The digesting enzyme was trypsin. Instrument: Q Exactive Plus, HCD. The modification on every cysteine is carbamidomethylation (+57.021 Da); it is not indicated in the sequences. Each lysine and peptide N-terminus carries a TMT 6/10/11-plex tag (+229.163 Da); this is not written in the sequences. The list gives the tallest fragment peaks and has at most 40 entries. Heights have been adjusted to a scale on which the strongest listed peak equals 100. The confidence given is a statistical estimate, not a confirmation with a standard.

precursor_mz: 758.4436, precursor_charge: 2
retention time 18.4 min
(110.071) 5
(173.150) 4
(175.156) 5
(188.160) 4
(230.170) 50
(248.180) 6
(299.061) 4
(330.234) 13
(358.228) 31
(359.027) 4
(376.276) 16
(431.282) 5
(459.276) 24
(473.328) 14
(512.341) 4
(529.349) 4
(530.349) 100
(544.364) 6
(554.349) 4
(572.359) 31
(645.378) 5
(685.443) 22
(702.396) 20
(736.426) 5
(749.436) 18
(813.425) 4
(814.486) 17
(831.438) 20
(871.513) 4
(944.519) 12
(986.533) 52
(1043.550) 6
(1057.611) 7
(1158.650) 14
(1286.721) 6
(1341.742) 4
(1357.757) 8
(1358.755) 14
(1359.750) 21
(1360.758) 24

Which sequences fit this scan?
QTLIEGDGPK
Conf.: almost certain
Alternatives: none in contention

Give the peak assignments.
y3 530.349; b7 986.533; cleaved tag 230.170; b1 358.228; b3 572.359; b2 459.276; b4 685.443; y6 831.438; y5 702.396; parent-H2O²⁺ 749.436; b5 814.486; y1 376.276; y9 1158.650; y2 473.328; a1 330.234; y7 944.519; y8 1057.611; a3 544.364; b8 1043.550; y4 645.378; a2 431.282; b3-H2O 554.349; b6 871.513; y6-H2O 813.425; y3-H2O 512.341

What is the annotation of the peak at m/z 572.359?
At m/z 572.359 the ion is b3, which denotes the first 3 residues (QTL), charge 1+.

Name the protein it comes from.
Cellular retinoic acid-binding protein 1 (CRABP1, P40220), residues 98 to 107.